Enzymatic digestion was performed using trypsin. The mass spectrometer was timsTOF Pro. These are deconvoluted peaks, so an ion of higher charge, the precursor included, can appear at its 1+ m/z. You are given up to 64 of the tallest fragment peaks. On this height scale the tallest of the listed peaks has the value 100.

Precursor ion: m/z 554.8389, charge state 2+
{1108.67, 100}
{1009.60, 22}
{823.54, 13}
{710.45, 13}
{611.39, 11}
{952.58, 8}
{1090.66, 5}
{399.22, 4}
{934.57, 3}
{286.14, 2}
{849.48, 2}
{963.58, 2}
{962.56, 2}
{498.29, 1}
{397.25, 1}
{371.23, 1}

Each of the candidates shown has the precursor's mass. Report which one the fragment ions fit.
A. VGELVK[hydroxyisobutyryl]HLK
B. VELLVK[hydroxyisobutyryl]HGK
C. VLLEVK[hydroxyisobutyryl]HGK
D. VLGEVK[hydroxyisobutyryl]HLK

A = VGELVK[hydroxyisobutyryl]HLK. Number of matched b and y ions: 11 for A, 2 for B, 2 for C and 8 for D.

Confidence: strong, 90%
Ions assigned: 286.14 (b3); 371.23 (a4); 397.25 (y3); 399.22 (b4); 498.29 (b5); 611.39 (y4); 710.45 (y5); 823.54 (y6); 849.48 (b7); 934.57 (y7-H2O); 952.58 (y7); 962.56 (b8); 1009.60 (y8); 1108.67 (precursor)